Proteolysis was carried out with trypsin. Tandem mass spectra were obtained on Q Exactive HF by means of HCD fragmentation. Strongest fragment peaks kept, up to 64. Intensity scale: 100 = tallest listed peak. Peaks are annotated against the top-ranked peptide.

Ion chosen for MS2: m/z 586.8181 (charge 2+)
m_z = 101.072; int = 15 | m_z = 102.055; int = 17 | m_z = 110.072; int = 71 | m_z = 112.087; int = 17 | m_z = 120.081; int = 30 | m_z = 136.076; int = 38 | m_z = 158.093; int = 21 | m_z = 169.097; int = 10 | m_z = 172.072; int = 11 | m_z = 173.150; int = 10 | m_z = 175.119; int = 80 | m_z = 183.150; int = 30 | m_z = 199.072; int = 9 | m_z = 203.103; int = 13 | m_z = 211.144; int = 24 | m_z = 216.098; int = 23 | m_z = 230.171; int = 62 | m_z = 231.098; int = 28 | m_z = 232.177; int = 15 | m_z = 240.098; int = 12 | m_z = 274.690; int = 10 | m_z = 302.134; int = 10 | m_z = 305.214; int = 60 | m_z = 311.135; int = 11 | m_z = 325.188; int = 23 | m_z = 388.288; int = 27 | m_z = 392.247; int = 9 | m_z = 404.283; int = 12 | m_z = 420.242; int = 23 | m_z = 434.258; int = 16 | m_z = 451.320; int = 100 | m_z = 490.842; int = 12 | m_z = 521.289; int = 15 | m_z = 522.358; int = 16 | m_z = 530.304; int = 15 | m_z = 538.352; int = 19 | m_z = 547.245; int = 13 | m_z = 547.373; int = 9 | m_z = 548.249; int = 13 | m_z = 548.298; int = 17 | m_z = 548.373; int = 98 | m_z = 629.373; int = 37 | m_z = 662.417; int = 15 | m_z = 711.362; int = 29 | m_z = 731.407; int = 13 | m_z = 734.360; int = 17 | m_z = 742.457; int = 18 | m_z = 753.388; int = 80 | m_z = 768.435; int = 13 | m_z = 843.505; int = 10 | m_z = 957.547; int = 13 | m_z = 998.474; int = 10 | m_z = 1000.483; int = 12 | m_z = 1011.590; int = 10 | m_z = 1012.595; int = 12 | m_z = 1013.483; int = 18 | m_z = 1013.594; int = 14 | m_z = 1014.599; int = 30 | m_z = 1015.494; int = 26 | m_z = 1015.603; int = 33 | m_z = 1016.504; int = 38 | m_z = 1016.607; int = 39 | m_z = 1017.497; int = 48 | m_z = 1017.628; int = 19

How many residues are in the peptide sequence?
Peptide length = 8 residues.

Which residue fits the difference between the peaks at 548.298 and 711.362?
The distance between the peaks is 163.064, which fits the residue mass of tyrosine (Y), 163.063.

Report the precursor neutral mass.
Result 1171.622 Da; calc: (m/z − 1.00728) × 2.

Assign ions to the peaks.
175.119: y(1)
753.388: y(7)
420.242: b(1)
548.298: b(3)
711.362: b(4)
158.093: y(1)-17
392.247: a(1)
112.087: imm. R-17
136.076: imm. Y
305.214: tag ion

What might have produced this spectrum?
[+304.2071]-N[+0.9840]AGYISSR
Match probability: 0.95

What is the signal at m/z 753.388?
For m/z 753.388, the assignment is y(7): the last 7 residues (AGYISSR), charge 1+.